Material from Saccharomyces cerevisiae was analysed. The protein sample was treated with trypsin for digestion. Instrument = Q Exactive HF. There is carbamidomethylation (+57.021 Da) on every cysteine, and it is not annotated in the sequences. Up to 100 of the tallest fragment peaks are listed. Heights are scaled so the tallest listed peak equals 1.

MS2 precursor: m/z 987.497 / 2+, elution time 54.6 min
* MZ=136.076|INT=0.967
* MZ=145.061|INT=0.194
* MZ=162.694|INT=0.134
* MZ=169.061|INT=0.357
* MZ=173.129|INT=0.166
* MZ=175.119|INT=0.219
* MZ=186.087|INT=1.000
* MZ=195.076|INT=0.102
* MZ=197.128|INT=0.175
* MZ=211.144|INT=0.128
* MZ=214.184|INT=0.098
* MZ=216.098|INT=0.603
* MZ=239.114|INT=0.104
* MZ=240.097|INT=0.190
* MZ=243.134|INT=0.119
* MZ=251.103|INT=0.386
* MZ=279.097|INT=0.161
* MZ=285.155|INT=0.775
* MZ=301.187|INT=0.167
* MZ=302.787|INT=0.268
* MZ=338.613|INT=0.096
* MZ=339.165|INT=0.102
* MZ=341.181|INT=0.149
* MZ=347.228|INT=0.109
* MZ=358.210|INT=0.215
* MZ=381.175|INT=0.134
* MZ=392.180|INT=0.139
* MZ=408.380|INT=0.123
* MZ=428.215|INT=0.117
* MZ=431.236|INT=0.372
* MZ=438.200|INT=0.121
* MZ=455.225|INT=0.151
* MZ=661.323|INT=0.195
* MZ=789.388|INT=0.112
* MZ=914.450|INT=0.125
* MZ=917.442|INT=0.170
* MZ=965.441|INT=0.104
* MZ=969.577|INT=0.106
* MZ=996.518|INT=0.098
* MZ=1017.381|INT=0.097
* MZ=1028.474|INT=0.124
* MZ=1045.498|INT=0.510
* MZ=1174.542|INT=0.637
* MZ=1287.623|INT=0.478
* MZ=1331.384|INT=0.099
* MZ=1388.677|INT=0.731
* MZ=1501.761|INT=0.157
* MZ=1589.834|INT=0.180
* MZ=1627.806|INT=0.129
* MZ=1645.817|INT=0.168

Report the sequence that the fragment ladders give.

For the precursor at m/z 987.497 in charge state 2+, the neutral mass is 1972.979 Da.

y series (read from the C-terminus; start 19.018, water plus a proton):
y1 175.119: +156.101 = R
y3 431.236: +256.117 = a mass that would fit Q + Q
y5 661.323: +230.087 = possibly E + T
y6 789.388: +128.065 = Q
y7 917.442: +128.054 = Q
y8 1045.498: +128.056 = Q
y9 1174.542: +129.044 = E
y10 1287.623: +113.081 = L/I
y11 1388.677: +101.054 = T
y12 1501.761: +113.084 = L/I
y14 1645.817: +144.056 = possibly G + S
From the end of the y ladder to the whole peptide (MH+): 328.17 = a gap, left open

Series: b; read from: N-terminus; start: a proton (1.007):
b2 145.061: +144.054 = possibly G + S
b3 216.098: +71.037 = A

Given the precursor mass, the b ion at 216.098 and the y ion at 1645.817 break bonds that are 113.08 apart: L/I

Reading, N- to C-terminus: {144.054}AL{144.056}LTLEQQQ{230.087}{256.117}R (unresolved stretches are given as masses). L = Leu or Ile.

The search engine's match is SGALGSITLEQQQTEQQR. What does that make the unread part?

144.054: SG, 144.053 by calculation
144.056: GS, 144.053 by calculation
230.087: TE, 230.090 by calculation
256.117: QQ, 256.117 by calculation
The whole peptide comes to 1972.981 Da, against 1972.979 measured.

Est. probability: 99%
Matched peaks:
175.119	y1
431.236	y3
661.323	y5
789.388	y6
917.442	y7
1045.498	y8
1174.542	y9
1287.623	y10
1388.677	y11
1501.761	y12
1645.817	y14
145.061	b2
216.098	b3
1028.474	y8-17
1627.806	y14-18
455.225	b6-18
243.134	internal LE